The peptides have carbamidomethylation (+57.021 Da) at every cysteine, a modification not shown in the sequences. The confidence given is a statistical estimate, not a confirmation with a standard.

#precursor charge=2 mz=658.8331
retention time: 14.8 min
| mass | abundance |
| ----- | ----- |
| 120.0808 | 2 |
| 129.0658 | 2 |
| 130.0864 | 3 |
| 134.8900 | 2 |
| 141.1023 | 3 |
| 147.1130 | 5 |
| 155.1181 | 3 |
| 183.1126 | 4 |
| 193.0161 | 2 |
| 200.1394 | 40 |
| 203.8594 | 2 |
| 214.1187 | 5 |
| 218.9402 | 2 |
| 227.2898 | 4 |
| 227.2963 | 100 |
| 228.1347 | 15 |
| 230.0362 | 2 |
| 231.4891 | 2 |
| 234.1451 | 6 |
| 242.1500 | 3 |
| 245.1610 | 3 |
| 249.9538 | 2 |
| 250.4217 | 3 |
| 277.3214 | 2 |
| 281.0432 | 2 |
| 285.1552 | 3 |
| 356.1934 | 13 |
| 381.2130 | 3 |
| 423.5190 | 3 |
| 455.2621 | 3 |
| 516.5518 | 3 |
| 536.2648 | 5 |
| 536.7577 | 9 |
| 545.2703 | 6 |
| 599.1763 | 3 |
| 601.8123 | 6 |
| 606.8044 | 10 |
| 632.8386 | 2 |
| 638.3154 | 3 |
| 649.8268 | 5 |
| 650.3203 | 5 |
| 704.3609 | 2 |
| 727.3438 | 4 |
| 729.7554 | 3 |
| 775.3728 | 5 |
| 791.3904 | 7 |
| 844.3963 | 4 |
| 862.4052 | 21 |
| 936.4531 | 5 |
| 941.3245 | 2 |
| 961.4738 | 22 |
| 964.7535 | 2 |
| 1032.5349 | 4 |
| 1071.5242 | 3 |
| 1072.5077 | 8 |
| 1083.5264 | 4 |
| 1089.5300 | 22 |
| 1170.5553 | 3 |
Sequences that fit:
1) NIQVSHQEFSK [99%]
Precursor mass error: -0.3 ppm | Protein match: Programmed cell death 6-interacting protein (PDCD6IP, Q8WUM4) | Position in protein: 628-638 | Organism: Homo sapiens | Residues whose order the peaks leave open: Q7-E8
Peak labels: 147.11 (y1); 234.15 (y2); 381.21 (y3); 638.32 (y5); 775.37 (y6); 862.41 (y7); 961.47 (y8); 1089.53 (y9); 545.27 (y9++); 601.81 (y10++); 228.13 (b2); 356.19 (b3); 455.26 (b4); 936.45 (b8); 1083.53 (b9); 1170.56 (b10); 130.09 (y1-NH3); 844.40 (y7-H2O); 1071.52 (y9-H2O); 1072.51 (y9-NH3); 536.26 (y9-H2O++); 536.76 (y9-NH3++); 200.14 (a2); 649.83 (precursor-H2O++); 650.32 (precursor-NH3++); 242.15 (internal-IQ); 120.08 (imm(F))

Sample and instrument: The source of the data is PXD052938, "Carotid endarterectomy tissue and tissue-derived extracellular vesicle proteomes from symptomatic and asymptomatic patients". The sample was prepared from Homo sapiens. The digestion used trypsin. The measurements used Orbitrap Exploris 480 as the mass spectrometer and HCD for fragmentation.